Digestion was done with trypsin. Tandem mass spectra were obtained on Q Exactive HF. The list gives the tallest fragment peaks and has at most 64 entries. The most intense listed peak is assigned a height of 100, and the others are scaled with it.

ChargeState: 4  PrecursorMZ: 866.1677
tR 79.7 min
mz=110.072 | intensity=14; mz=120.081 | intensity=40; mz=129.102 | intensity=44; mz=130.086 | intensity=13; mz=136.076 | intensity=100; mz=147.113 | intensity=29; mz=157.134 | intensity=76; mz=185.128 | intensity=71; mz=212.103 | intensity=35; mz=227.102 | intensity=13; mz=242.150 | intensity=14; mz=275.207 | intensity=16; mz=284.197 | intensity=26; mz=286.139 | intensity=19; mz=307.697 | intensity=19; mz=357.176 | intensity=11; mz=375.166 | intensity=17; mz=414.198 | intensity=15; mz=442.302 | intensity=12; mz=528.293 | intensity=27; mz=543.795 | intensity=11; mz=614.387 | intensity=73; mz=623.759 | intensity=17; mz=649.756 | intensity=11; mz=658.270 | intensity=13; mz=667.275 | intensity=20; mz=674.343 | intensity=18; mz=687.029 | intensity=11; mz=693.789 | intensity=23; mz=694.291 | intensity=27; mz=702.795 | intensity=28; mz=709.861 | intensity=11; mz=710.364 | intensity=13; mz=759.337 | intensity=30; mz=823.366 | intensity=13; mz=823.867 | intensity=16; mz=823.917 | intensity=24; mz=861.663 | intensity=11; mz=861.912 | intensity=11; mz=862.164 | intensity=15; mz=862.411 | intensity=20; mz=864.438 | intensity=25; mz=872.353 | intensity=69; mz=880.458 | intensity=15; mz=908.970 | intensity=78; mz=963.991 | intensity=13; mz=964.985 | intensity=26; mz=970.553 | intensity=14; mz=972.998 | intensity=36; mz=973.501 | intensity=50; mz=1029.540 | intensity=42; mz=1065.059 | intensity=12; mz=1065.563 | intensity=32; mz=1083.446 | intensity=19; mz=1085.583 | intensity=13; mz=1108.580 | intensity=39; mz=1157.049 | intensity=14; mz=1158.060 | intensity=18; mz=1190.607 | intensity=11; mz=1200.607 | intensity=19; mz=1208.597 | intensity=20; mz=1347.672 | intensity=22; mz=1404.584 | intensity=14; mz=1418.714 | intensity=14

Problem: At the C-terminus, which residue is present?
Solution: Residue: lysine (K).

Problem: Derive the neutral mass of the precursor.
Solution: 3460.642 Da, obtained as 4 × (m/z − 1.00728).

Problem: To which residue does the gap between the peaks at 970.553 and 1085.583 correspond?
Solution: The residue mass of aspartate (D) is 115.027, which matches the gap of 115.030.

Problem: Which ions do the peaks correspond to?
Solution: 147.11 = y1 +K; 275.21 = y2 +K; 614.39 = y5 +PEI; 307.70 = y5++; 970.55 = y8 +QID; 1085.58 = y9 +D; 1200.61 = y10 +N[Deamidated]; 1347.67 = y11 +F; 674.34 = y11++; 1418.71 = y12 +A; 709.86 = y12++; 823.92 = y14++ +DL; 880.46 = y15++ +L; 908.97 = y16++ +G; 973.00 = y17++ +Q; 1029.54 = y18++ +L; 1065.06 = y19++ +A; 1108.58 = y20++ +S; 872.35 = b8; 1083.45 = b10 +PN; 623.76 = b11++ +Y; 667.28 = b12++ +S; 1404.58 = b13 +A; 702.80 = b13++; 759.34 = b14++ +L; 823.37 = b15++ +Q; 129.10 = y1-H2O; 130.09 = y1-NH3; 963.99 = y17-H2O++; 658.27 = b12-H2O++; 693.79 = b13-H2O++; 861.66 = parent-H2O++++; 861.91 = parent-NH3++++; 157.13 = AL-CO internal; 185.13 = AL internal; 212.10 = PN internal; 227.10 = PE internal; 242.15 = LQ internal; 286.14 = GLD internal; 357.18 = DQI internal; 375.17 = PNY internal; 414.20 = QGLD internal; 110.07 = imm H; 120.08 = imm F; 136.08 = imm Y; 694.29 = b13-H2O++ iso1; 710.36 = y12++ iso1; 823.87 = b15++ iso1; 862.16 = parent-NH3++++ iso1; 862.41 = parent-NH3++++ iso2; 973.50 = y17++ iso1

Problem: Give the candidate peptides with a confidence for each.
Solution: GSDEQHFAPNYSALQGLDLAFN[Deamidated]DQIDPEIKK - 98%

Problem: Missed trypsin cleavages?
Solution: Missed cleavages: 1; C-terminal to K30.

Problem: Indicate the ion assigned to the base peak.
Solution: That peak, m/z 136.076, is imm Y: the immonium ion of tyrosine.

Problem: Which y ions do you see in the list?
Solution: y1, y2, y5, y8, y9, y10, y11, y12, y14, y15, y16, y17, y18, y19 and y20.